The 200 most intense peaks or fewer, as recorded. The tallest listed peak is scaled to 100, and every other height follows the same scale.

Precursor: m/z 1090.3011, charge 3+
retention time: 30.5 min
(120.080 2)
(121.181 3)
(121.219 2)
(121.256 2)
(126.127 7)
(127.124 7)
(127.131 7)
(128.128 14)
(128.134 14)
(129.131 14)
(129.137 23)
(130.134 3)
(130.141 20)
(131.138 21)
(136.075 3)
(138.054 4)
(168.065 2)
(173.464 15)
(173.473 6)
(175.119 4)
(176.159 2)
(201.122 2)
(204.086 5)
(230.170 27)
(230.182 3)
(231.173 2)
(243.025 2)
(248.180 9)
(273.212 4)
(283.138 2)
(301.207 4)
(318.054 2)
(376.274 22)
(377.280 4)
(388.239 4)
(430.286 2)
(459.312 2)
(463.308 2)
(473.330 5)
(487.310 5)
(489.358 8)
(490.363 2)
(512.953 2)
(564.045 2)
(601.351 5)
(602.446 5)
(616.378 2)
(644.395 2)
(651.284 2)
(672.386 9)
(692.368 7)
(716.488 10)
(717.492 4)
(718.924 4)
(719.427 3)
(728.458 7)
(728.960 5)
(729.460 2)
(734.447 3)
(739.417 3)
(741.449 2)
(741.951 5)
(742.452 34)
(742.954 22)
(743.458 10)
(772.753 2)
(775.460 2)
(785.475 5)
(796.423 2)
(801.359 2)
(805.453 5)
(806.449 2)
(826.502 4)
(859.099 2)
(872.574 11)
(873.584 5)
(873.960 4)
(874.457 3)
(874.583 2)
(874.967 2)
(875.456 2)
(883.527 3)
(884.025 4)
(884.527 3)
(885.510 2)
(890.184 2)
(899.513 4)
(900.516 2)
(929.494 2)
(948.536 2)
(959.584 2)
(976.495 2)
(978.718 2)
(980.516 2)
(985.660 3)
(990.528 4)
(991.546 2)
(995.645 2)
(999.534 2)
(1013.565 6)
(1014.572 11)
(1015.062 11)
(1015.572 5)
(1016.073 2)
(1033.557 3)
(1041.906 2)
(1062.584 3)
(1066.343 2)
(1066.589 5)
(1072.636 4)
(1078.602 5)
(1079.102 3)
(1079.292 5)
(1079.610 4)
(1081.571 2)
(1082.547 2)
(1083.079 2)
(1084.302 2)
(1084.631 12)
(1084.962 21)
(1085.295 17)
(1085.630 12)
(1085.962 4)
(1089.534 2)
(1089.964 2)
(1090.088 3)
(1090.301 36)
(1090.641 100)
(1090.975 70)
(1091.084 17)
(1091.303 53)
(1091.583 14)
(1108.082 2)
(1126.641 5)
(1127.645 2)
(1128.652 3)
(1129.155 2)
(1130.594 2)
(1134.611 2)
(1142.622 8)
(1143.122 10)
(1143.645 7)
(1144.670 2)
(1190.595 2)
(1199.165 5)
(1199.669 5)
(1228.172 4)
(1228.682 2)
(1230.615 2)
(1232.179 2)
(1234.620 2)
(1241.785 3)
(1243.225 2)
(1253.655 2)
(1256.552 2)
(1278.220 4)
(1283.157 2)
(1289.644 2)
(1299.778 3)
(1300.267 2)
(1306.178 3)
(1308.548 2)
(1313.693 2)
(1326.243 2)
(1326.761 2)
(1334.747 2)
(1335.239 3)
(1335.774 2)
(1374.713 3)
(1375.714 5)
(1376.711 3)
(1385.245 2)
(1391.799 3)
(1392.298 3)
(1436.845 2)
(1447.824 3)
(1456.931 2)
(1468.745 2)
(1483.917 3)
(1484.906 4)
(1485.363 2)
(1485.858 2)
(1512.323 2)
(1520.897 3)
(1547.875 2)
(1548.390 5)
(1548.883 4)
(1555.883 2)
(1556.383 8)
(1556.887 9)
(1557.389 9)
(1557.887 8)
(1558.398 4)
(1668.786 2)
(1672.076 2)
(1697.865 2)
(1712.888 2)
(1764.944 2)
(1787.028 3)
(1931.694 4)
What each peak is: 376.274 y1+ +K(+229.16), 489.358 y2+ +I, 602.446 y3+ +I, 716.488 y4+ +N, 872.574 y6+ +GV, 985.660 y7+ +L, 1241.785 y9+ +QQ, 1391.799 y21++, 301.207 b1+ +(+229.16)-A, 388.239 b2+ +S, 487.310 b3+ +V, 601.351 b4+ +N, 672.386 b5+ +A, 785.475 b6+ +L, 899.513 b7+ +N, 1013.565 b8+ +N, 1126.641 b9+ +L, 1483.917 b10+ +K(+229.16), 742.452 b10++, 826.502 b12++ +PA, 883.527 b13++ +N, 1014.572 b15++ +FD, 1078.602 b16++ +Q, 1142.622 b17++ +Q, 1199.165 b18++ +L, 1326.243 y20-NH3++, 948.536 b14-NH3++, 273.212 a1+, 459.312 a3+, 644.395 a5+, 1084.302 precursor-H2O+++, 1084.631 precursor-NH3+++, 1090.301 precursor+++, 283.138 internal PAN, 120.080 imm F, 230.170 whole tag, 126.127 reporter ion, 127.124 reporter ion, 127.131 reporter ion, 128.128 reporter ion, 128.134 reporter ion, 129.131 reporter ion, 129.137 reporter ion, 130.134 reporter ion, 130.141 reporter ion, 131.138 reporter ion, 231.173 whole tag isotope, 377.280 y1+ isotope, 490.363 y2+ isotope, 717.492 y4+ isotope, 742.954 b10++ isotope, 743.458 b10++ 2nd isotope, 873.584 y6+ isotope, 874.583 y6+ 2nd isotope, 884.025 b13++ isotope, 884.527 b13++ 2nd isotope, 900.516 b7+ isotope, 1079.102 b16++ isotope, 1079.610 b16++ 2nd isotope, 1084.962 precursor-NH3+++ isotope, 1085.295 precursor-NH3+++ 2nd isotope, 1085.630 precursor-NH3+++ 3rd isotope, 1090.641 precursor+++ isotope, 1090.975 precursor+++ 2nd isotope, 1091.303 precursor+++ 3rd isotope, 1127.645 b9+ isotope, 1128.652 b9+ 2nd isotope, 1143.122 b17++ isotope, 1199.669 b18++ isotope, 1392.298 y21++ isotope
Likeliest peptide: (+229.16)-ASVNALNNLK(+229.16)PANFDQQLGVNIIK(+229.16) - almost certain
Elemental formula: C138[13C]12H249N36[15N]3O41; Theoretical neutral mass: 3267.8912 Da; Mass error: -3.0 ppm; Matched intensity: 64%; Bond coverage: 20 of 23; Species: Chaetomium thermophilum

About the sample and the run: The sample was taken from Thermochaetoides thermophila. Sample conditions: strain: CGMCC 3.17990; material: mycelium; medium: CCM medium; time: 3 days growth; temperature: 30, 50 and 55 °C mixed in one TMT set; fraction: 8. The protease used was trypsin. Fragmentation was carried out by HCD, with Q Exactive Plus as the instrument.